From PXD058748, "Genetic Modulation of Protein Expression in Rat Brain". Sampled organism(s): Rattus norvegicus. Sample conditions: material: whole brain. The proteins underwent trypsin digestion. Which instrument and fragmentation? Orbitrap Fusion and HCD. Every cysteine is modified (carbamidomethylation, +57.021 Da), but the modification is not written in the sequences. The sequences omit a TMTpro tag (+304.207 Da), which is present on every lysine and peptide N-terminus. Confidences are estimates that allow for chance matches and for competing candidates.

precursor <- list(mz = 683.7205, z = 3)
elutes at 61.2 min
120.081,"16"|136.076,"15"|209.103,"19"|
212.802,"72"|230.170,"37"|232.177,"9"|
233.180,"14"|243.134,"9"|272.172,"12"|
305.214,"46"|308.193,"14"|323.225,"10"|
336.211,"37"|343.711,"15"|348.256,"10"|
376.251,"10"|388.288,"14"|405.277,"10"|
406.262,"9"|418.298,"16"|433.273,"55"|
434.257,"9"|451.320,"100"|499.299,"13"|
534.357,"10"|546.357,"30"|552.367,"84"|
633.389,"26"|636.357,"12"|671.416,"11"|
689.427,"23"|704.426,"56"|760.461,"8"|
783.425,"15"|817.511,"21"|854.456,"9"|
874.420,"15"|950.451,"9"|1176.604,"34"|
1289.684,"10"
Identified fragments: 451.320 = y1 +K | 552.367 = y2 +T | 689.427 = y3 +H | 760.461 = y4 +A | 433.273 = b1 +Q | 546.357 = b2 +I | 633.389 = b3 +S | 704.426 = b4 +A | 817.511 = b5 +L | 1176.604 = b8 +EDD | 1289.684 = b9 +L | 534.357 = y2-H2O | 671.416 = y3-H2O | 336.211 = y3-H2O²⁺ | 405.277 = a1 | 209.103 = int(AH) | 243.134 = int(LE) | 305.214 = tag ion
Potential peptides:
* QISALEDDLAHTK [99%]
Formula: C77[13C]14H151N19[15N]4O29
Error: -0.1 ppm
Cleavages seen: 10 of 12
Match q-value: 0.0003
Organism: Rattus norvegicus
Measured neutral mass: 2048.140 Da
Stretches of unproven order: E6-D8